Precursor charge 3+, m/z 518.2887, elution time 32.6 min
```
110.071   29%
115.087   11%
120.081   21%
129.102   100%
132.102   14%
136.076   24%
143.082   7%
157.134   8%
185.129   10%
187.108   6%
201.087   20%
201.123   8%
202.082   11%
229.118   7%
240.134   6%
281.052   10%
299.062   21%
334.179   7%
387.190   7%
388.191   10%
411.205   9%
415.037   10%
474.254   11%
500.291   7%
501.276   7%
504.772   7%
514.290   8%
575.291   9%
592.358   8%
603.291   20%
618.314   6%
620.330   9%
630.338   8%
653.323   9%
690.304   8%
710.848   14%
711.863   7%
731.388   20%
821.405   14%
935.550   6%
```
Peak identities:
y6 618.314
b2 +AA 143.082
b6 592.358
b9 +IMV 935.550
y2-H2O 201.087
a2 115.087
Imm-H 110.071
Suggested sequence: AALHKAIMVKGVDEA (uncertain, 60%)

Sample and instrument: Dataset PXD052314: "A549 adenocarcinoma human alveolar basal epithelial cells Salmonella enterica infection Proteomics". The study covers Escherichia coli and Homo sapiens. The analysis was done without digesting the sample with a protease. How were the spectra acquired? On Orbitrap Exploris 480, using HCD.